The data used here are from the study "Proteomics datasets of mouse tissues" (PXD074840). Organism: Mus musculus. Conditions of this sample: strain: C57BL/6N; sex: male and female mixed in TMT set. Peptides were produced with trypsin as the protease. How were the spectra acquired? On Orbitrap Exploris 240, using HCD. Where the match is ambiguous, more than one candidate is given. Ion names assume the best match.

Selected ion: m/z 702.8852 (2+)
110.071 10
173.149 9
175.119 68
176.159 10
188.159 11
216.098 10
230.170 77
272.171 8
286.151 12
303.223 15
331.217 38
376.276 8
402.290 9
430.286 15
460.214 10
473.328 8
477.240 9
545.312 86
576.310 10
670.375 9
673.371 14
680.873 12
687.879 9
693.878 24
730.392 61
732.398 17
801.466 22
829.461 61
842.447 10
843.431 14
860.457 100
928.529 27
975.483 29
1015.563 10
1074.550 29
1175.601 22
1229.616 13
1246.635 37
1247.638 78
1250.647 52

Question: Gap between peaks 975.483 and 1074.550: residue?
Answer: Subtraction gives 99.067, which matches the residue mass of valine (V) (99.068).

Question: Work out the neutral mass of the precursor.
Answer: Take the m/z, subtract 1.00728, multiply what remains by 2, and you get 1403.756 Da.

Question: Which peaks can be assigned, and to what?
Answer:
- y1, 175.119
- y4, 477.240
- y5, 576.310
- y7, 732.398
- y8, 860.457
- y9, 975.483
- y10, 1074.550
- b1, 331.217
- b2, 430.286
- b3, 545.312
- b4, 673.371
- b5, 730.392
- b6, 829.461
- b7, 928.529
- b8, 1015.563
- y2-NH3, 286.151
- y4-NH3, 460.214
- y8-H2O, 842.447
- y8-NH3, 843.431
- a1, 303.223
- a2, 402.290
- a6, 801.466
- precursor-H2O(2+), 693.878
- internal-SQ, 216.098
- tag ion, 230.170

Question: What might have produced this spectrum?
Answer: [TMT6plex]-TVDQGVVSSQR (prob. 0.99)

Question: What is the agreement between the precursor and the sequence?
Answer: Against the calculated m/z of 702.8858, the error is -0.9 ppm.

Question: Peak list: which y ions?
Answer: y1, y4, y5, y7, y8, y9 and y10.

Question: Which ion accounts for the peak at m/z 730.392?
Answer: m/z 730.392: b5, the first 5 residues (TVDQG), charge 1+.